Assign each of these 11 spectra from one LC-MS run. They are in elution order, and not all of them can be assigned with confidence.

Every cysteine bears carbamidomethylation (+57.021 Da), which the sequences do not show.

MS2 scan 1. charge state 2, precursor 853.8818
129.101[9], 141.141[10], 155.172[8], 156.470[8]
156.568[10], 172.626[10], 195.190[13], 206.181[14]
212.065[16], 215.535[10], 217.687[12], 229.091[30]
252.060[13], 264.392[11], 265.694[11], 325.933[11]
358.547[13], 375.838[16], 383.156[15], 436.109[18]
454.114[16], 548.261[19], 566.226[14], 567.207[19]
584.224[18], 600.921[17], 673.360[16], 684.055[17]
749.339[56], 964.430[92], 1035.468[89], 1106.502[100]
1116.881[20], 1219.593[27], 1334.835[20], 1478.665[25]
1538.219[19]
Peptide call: NNGDSLAATNSNNSAEK (fairly high)
Cleavages seen: 7 of 16
Organism: Saccharomyces cerevisiae
Observed mass: 1705.749 Da
Ions assigned: 129.101 -> y1-H2O+, 212.065 -> b2-NH3+, 229.091 -> b2+, 548.261 -> y5+, 584.224 -> b6-NH3+, 749.339 -> y7+, 964.430 -> y9+, 1035.468 -> y10+, 1106.502 -> y11+, 1219.593 -> y12+, 1478.665 -> y15+

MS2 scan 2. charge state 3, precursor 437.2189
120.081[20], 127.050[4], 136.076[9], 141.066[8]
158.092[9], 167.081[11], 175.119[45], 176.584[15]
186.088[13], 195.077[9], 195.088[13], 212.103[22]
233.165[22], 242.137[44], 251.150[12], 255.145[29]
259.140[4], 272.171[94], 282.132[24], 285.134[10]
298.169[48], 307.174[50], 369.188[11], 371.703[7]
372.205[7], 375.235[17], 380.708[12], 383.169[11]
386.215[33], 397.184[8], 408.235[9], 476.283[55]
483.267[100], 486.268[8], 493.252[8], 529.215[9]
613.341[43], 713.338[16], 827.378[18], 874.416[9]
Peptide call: ANLHGYGNPNPR (high)
Cleavages seen: 8 of 11
Organism: Saccharomyces cerevisiae
Observed mass: 1308.635 Da
Ions assigned: 136.076 -> imm Y, 158.092 -> a2+, 175.119 -> y1+, 186.088 -> b2+, 195.088 -> int HG, 212.103 -> int NP, 242.137 -> y4++, 251.150 -> int LH, 255.145 -> y2-NH3+, 272.171 -> y2+, 369.188 -> y3-NH3+, 383.169 -> int GNPN, 386.215 -> y3+, 483.267 -> y4+, 493.252 -> b5+, 713.338 -> b7+, 827.378 -> b8+, 874.416 -> y8+

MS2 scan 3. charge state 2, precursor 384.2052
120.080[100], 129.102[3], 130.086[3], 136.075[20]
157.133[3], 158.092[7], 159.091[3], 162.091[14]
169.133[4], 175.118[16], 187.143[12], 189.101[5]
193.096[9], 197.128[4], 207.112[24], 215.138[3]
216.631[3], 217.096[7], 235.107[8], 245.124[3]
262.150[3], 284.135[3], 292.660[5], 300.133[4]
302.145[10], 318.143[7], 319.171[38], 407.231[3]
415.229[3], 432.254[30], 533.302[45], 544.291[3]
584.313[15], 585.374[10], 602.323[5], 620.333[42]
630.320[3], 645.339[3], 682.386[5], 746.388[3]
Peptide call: FSTLGSR (high)
Cleavages seen: 6 of 6
Organism: Saccharomyces cerevisiae
Observed mass: 766.396 Da
Ions assigned: 120.080 -> imm F, 158.092 -> y1-NH3+, 175.118 -> y1+, 187.143 -> int TL-CO, 197.128 -> int TL-H2O, 207.112 -> a2+, 215.138 -> int TL, 216.631 -> y4++, 217.096 -> b2-H2O+, 235.107 -> b2+, 245.124 -> y2-NH3+, 262.150 -> y2+, 302.145 -> y3-NH3+, 318.143 -> b3-H2O+, 319.171 -> y3+, 415.229 -> y4-NH3+, 432.254 -> y4+, 533.302 -> y5+, 602.323 -> y6-H2O+, 620.333 -> y6+

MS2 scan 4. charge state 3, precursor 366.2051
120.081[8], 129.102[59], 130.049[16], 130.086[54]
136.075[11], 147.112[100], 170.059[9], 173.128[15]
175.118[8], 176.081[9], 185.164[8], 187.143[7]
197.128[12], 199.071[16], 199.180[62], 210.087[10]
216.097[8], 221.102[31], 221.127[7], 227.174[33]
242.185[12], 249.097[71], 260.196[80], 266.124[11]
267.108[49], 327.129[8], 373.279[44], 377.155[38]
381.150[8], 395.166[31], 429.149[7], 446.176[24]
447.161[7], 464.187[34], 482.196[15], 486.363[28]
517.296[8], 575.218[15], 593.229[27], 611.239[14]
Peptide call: EHQSELIIK (high)
Cleavages seen: 7 of 8
Organism: Saccharomyces cerevisiae
Observed mass: 1095.593 Da
Ions assigned: 129.102 -> y1-H2O+, 130.086 -> y1-NH3+, 147.112 -> y1+, 187.143 -> y3++, 199.180 -> int LI-CO, 216.097 -> int QS, 227.174 -> int LI, 242.185 -> y2-H2O+, 249.097 -> b2-H2O+, 260.196 -> y2+, 266.124 -> int HQ, 267.108 -> b2+, 373.279 -> y3+, 377.155 -> b3-H2O+, 395.166 -> b3+, 464.187 -> b4-H2O+, 482.196 -> b4+, 486.363 -> y4+, 593.229 -> b5-H2O+, 611.239 -> b5+

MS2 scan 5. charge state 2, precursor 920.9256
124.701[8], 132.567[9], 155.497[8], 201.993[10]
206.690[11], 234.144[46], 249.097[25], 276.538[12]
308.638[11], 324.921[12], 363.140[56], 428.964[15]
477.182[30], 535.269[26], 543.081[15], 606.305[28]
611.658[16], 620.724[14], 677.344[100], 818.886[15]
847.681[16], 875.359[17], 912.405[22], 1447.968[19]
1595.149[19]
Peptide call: [Gln->pyro-Glu]-QHNNNSNSTAIAATAESK (fairly high)
Cleavages seen: 7 of 17
Organism: Saccharomyces cerevisiae
Observed mass: 1839.837 Da
Ions assigned: 234.144 -> y2+, 249.097 -> b2+, 363.140 -> b3+, 477.182 -> b4+, 535.269 -> y5+, 606.305 -> y6+, 677.344 -> y7+, 912.405 -> precursor-NH3++

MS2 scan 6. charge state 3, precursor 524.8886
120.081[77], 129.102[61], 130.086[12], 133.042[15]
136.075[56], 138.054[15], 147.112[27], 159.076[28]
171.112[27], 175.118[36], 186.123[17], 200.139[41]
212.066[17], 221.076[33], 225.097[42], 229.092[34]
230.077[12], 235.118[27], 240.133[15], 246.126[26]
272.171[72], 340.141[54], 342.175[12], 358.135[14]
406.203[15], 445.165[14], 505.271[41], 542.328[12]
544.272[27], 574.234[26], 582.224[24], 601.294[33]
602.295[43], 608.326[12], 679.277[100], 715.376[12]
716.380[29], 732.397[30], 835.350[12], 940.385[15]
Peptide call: SGM[Oxidation]NNLFNPHSHDS (fairly high)
Cleavages seen: 6 of 13
Organism: Saccharomyces cerevisiae
Observed mass: 1571.644 Da
Ions assigned: 120.081 -> imm F, 221.076 -> y2+, 340.141 -> y6++, 342.175 -> int NNL, 358.135 -> y3+, 445.165 -> y4+, 574.234 -> int PHSHD, 582.224 -> y5+, 679.277 -> y6+, 940.385 -> y8+

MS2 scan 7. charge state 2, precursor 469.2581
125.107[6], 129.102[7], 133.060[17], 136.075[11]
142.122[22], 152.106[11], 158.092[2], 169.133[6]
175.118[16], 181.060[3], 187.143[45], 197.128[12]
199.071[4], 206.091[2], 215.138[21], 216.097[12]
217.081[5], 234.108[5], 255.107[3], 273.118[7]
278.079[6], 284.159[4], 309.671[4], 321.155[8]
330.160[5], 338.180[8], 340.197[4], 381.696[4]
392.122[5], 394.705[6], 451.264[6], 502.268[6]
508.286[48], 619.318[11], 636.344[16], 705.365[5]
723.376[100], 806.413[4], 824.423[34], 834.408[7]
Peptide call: LTSQGIYR (high)
Cleavages seen: 7 of 7
Organism: Saccharomyces cerevisiae
Observed mass: 936.502 Da
Ions assigned: 136.075 -> imm Y, 158.092 -> y1-NH3+, 175.118 -> y1+, 187.143 -> a2+, 197.128 -> b2-H2O+, 215.138 -> b2+, 216.097 -> int SQ, 255.107 -> int SQG-H2O, 273.118 -> int SQG, 284.159 -> b3-H2O+, 321.155 -> y2-NH3+, 338.180 -> y2+, 451.264 -> y3+, 508.286 -> y4+, 619.318 -> y5-NH3+, 636.344 -> y5+, 705.365 -> y6-H2O+, 723.376 -> y6+, 806.413 -> y7-H2O+, 824.423 -> y7+

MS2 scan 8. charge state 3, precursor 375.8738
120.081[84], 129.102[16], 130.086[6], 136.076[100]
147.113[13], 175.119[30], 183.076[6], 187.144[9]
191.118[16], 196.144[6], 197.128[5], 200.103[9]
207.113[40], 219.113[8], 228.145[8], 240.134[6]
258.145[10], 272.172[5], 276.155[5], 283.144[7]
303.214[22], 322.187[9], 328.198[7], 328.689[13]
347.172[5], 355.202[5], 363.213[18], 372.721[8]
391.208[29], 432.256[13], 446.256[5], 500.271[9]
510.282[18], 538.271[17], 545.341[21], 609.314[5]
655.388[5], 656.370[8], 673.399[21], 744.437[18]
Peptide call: not identified
Observed mass: 1124.600 Da

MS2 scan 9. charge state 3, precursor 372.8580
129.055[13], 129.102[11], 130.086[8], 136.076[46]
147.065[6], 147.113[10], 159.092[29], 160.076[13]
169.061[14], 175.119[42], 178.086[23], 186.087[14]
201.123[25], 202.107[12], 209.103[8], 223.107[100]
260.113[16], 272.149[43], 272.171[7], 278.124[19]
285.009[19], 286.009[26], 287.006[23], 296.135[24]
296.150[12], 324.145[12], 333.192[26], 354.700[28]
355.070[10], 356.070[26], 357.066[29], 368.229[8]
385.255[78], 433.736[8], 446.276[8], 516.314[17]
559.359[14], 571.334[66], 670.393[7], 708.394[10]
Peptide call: SYSAHWPLR (high)
Cleavages seen: 5 of 8
Organism: Saccharomyces cerevisiae
Observed mass: 1115.552 Da
Ions assigned: 136.076 -> imm Y, 159.092 -> imm W, 175.119 -> y1+, 209.103 -> int AH, 223.107 -> a2+, 278.124 -> int SAH-H2O, 296.135 -> int SAH, 296.150 -> int HW-CO, 324.145 -> int HW, 354.700 -> y5++, 368.229 -> y3-NH3+, 385.255 -> y3+, 433.736 -> y7++, 571.334 -> y4+, 708.394 -> y5+

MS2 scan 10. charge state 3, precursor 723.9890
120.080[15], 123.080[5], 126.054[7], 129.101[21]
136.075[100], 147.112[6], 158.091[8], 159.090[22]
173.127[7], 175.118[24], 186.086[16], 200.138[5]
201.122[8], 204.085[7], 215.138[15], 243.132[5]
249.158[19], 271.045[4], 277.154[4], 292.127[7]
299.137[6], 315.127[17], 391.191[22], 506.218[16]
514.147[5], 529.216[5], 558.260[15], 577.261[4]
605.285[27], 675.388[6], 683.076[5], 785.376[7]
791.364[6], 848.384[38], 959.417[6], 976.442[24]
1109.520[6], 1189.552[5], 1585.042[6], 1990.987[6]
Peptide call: NAEYVYYYQQGWVDSER (high)
Cleavages seen: 10 of 16
Organism: Saccharomyces cerevisiae
Observed mass: 2168.945 Da
Ions assigned: 136.075 -> imm Y, 158.091 -> a2+, 159.090 -> imm W, 175.118 -> y1+, 186.086 -> b2+, 292.127 -> int YQ, 315.127 -> b3+, 391.191 -> y3+, 506.218 -> y4+, 577.261 -> b5+, 605.285 -> y5+, 791.364 -> y6+, 848.384 -> y7+, 959.417 -> y8-NH3+, 976.442 -> y8+

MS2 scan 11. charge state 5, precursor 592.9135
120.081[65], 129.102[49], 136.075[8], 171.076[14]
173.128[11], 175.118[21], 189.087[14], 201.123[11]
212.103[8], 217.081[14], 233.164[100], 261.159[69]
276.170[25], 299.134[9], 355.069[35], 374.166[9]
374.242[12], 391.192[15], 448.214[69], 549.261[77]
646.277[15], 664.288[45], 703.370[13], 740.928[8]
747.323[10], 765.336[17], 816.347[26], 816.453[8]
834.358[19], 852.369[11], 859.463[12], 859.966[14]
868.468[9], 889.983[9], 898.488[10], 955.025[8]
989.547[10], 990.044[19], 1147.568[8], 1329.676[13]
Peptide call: LFIFKPNSPSILDHSVISISTDTGSER (fairly high)
Cleavages seen: 11 of 26
Organism: Saccharomyces cerevisiae
Observed mass: 2959.531 Da
Ions assigned: 120.081 -> imm F, 171.076 -> int ST-H2O, 173.128 -> int SI-CO, 175.118 -> y1+, 189.087 -> int ST, 201.123 -> int SI, 212.103 -> int PN, 217.081 -> int TD, 233.164 -> a2+, 261.159 -> b2+, 276.170 -> int FK, 299.134 -> int PNS, 374.166 -> y3-NH3+, 374.242 -> b3+, 391.192 -> y3+, 448.214 -> y4+, 549.261 -> y5+, 646.277 -> y6-H2O+, 664.288 -> y6+, 747.323 -> y7-H2O+, 765.336 -> y7+, 834.358 -> y8-H2O+, 852.369 -> y8+, 889.983 -> b16-NH3++, 898.488 -> b16++, 955.025 -> b17++, 989.547 -> b18-H2O++, 990.044 -> b18-H2O++ isotope

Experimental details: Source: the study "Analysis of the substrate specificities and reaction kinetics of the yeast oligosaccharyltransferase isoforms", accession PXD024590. Biological source: Saccharomyces cerevisiae. Recorded for this sample: strain: BY4742 derivative; material: purified oligosaccharyltransferase complex; genotype: OST3 complex only (ost6 deletion, OST3 overexpression, OST4-1D4 tag); extract: tryptic peptides, EndoH deglycosylated. Digestion: trypsin. Acquired on Q Exactive with HCD.